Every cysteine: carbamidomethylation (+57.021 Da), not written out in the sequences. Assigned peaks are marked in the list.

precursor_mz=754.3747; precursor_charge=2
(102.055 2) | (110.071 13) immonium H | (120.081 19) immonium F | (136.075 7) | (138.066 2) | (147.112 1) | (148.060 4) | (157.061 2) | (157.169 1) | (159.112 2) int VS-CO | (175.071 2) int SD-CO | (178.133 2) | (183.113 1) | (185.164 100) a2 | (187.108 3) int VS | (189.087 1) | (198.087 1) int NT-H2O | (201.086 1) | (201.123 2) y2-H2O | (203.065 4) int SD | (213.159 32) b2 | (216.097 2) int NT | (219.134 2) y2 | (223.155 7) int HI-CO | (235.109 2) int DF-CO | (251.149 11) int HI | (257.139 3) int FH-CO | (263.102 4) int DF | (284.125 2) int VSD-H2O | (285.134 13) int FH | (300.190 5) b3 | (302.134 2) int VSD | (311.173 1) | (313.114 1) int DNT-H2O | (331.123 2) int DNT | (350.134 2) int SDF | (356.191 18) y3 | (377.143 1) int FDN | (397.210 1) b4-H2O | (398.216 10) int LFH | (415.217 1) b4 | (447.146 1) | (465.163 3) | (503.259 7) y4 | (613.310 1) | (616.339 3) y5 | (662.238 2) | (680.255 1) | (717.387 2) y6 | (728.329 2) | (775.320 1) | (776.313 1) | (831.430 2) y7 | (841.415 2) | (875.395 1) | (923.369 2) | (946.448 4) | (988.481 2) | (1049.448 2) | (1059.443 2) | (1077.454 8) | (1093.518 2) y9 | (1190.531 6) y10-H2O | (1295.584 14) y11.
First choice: IVSDFDNTLFHIS 0.99
Calculated mass: 1506.7355 Da; Intensity explained: 83%; Bonds covered: 9 of 12; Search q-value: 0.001; From protein: Arp2/3 complex 34 kDa subunit (DASC09_014100, A0AAV5QI73); Location: 30-42; Observed mass: 1506.735 Da; Residues whose order the peaks leave open: I1-V2, F5-D6, I12-S13

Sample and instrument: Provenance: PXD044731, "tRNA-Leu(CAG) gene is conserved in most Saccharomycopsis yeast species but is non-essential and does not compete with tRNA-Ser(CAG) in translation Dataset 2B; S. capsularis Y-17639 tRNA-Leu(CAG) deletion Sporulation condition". Taxon: Saccharomycopsis capsularis. Sample details: strain: NRRL Y-17639; genotype: tRNA-Leu(CAG) deletion; material: cells; treatment: sporulation condition; medium: YM agar; time: 24 days at 25 °C. Enzyme used for proteolysis: trypsin. The mass spectrometer used for acquisition was Q Exactive. Note that fragments of known charge are reported as if singly charged.